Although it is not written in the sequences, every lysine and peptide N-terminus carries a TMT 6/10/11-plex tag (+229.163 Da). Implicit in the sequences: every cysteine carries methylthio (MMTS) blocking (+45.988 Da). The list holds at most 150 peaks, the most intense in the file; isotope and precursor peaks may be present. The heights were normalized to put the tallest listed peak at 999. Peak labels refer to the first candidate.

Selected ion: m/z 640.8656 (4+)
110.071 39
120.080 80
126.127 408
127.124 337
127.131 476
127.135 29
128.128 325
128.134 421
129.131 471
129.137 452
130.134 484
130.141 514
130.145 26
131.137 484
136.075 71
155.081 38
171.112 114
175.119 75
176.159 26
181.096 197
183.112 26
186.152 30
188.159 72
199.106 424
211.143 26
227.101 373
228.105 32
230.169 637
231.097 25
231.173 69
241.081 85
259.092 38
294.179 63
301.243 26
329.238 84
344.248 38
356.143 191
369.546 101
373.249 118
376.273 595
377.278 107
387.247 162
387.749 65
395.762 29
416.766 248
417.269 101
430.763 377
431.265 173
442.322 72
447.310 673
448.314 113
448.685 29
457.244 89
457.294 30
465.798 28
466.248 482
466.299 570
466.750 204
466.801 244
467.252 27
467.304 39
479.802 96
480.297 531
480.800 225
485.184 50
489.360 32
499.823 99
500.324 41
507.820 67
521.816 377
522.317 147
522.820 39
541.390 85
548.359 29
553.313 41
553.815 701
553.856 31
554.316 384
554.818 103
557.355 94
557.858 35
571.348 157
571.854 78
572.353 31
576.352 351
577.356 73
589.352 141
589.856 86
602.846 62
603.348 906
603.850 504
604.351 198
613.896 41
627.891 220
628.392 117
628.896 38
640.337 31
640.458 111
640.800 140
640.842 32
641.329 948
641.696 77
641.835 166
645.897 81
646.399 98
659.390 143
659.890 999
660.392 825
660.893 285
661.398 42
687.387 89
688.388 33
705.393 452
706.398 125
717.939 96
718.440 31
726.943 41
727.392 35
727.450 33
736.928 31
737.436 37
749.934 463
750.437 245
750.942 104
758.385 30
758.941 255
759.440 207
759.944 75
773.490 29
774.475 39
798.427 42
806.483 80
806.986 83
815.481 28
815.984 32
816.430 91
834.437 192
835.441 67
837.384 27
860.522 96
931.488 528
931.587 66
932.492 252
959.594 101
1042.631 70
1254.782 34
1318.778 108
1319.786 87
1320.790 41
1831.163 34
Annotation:
376.273 → y1 +K
447.310 → y2 +A
576.352 → y3 +E
705.393 → y4 +E
834.437 → y5 +E
931.488 → y6 +P
466.248 → y6^2
773.490 → b3 +KGE
387.247 → b3^2
860.522 → b4 +S
430.763 → b4^2
959.594 → b5 +V
480.297 → b5^2
553.815 → b6^2 +M(+15.99)
603.348 → b7^2 +V
1318.778 → b8 +L
659.890 → b8^2
758.941 → b10^2 +PT
815.481 → b11^2 +L
687.387 → y4-H2O
816.430 → y5-H2O
457.244 → y6-H2O^2
1042.631 → b6-CH4SO
1254.782 → b8-CH4SO
749.934 → b10-H2O^2
806.483 → b11-H2O^2
931.587 → a5
171.112 → internal PT-CO
181.096 → internal PT-H2O
199.106 → internal PT
211.143 → internal LP
227.101 → internal PE
231.097 → internal EE-CO
241.081 → internal EE-H2O
259.092 → internal EE
356.143 → internal PEE
485.184 → internal PEEE
230.169 → tag ion
126.127 → tag reporter
127.124 → tag reporter
127.131 → tag reporter
127.135 → tag reporter
128.128 → tag reporter
128.134 → tag reporter
129.131 → tag reporter
129.137 → tag reporter
130.134 → tag reporter
130.141 → tag reporter
130.145 → tag reporter
131.137 → tag reporter
228.105 → internal PE+i
231.173 → tag ion+i
377.278 → y1+i
387.749 → b3^2+i
431.265 → b4^2+i
448.314 → y2+i
466.750 → y6^2+i
467.252 → y6^2+2i
480.800 → b5^2+i
554.316 → b6^2+i
554.818 → b6^2+2i
577.356 → y3+i
603.850 → b7^2+i
604.351 → b7^2+2i
660.392 → b8^2+i
660.893 → b8^2+2i
661.398 → b8^2+3i
688.388 → y4-H2O+i
706.398 → y4+i
750.437 → b10-H2O^2+i
750.942 → b10-H2O^2+2i
759.440 → b10^2+i
759.944 → b10^2+2i
806.986 → b11-H2O^2+i
815.984 → b11^2+i
835.441 → y5+i
932.492 → y6+i
1319.786 → b8+i
1320.790 → b8+2i
Peptide: KGESVM(+15.99)VLPTLPEEEAK [99%]
Theoretical neutral mass: 2559.4438 Da | Intensity explained: 75% | Backbone bonds with an ion: 13 of 16 | From protein: Peroxiredoxin-6 (Prdx6, O35244) | Protein positions: 183-199 | Taxon: Rattus norvegicus | Observed mass: 2559.433 Da | Order not fixed by the main ion series: K1-E3, P9-T10

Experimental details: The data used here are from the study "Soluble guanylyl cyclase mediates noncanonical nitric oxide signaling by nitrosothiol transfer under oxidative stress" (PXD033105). The study covers Mus musculus and Rattus norvegicus. Enzymatic digestion was performed using trypsin. Instrument of acquisition: Q Exactive HF.